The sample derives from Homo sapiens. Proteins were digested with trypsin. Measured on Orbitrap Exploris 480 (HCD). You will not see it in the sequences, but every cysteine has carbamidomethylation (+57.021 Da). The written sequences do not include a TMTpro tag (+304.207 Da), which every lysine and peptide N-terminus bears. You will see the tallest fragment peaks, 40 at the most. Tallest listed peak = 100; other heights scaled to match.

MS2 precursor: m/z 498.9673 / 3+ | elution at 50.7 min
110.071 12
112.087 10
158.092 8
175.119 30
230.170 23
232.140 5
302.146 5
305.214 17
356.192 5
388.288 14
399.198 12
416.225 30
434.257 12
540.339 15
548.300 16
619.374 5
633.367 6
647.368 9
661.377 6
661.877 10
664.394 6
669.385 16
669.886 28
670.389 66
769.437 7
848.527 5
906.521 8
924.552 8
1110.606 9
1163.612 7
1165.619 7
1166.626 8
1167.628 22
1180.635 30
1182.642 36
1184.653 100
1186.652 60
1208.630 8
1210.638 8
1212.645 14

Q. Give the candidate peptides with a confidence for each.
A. ENVKPSGR (confidence 0.99)

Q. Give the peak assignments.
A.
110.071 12 unknown
112.087 10 imm R-17
158.092 8 y1-17
175.119 30 y1
230.170 23 unknown
232.140 5 y2
302.146 5 y3-17
305.214 17 whole tag
356.192 5 unknown
388.288 14 unknown
399.198 12 y4-17
416.225 30 y4
434.257 12 b1
540.339 15 b4^2
548.300 16 b2
619.374 5 a3
633.367 6 unknown
647.368 9 b3
661.377 6 unknown
661.877 10 unknown
664.394 6 unknown
669.385 16 unknown
669.886 28 unknown
670.389 66 unknown
769.437 7 unknown
848.527 5 y5
906.521 8 unknown
924.552 8 unknown
1110.606 9 unknown
1163.612 7 unknown
1165.619 7 unknown
1166.626 8 unknown
1167.628 22 unknown
1180.635 30 unknown
1182.642 36 unknown
1184.653 100 unknown
1186.652 60 unknown
1208.630 8 unknown
1210.638 8 unknown
1212.645 14 unknown